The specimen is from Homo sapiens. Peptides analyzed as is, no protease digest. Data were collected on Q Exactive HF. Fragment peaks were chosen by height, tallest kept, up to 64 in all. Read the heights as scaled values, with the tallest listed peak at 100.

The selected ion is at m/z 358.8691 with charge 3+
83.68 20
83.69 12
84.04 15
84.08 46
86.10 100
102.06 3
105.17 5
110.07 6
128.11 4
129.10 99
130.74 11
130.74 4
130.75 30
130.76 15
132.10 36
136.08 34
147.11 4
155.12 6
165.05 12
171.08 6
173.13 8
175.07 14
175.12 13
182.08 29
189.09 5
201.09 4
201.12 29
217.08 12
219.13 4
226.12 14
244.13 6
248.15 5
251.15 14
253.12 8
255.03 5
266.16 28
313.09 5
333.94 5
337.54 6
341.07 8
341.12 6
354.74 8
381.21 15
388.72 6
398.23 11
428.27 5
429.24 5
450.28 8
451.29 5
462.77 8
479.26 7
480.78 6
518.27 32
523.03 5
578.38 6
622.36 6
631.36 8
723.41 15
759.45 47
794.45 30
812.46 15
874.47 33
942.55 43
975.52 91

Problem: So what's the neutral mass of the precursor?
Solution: (m/z − 1.00728) × 3 = 1073.585 Da.

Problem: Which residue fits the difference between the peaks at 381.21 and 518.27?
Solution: It works out to 137.06, which fits histidine (H) (residue mass 137.06).

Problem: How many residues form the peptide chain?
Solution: 9 residues.

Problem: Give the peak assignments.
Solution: 182.08 y1 | 253.12 y2 | 381.21 y3 | 518.27 y4 | 631.36 y5 | 759.45 y6 | 874.47 y7 | 975.52 y8 | 201.12 b2 | 479.26 y8-H2O++ | 173.13 a2 | 189.09 int TD-CO | 217.08 int TD | 244.13 int DK | 251.15 int IH | 266.16 int HK | 450.28 int IHKA | 84.08 imm. K-NH3 | 86.10 imm. L/I | 110.07 imm. H | 136.08 imm. Y

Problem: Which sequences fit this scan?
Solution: VTDKIHKAY (prob. 99%)

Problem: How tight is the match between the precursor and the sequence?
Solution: We calculate m/z 358.8696, so the error is -1.4 ppm.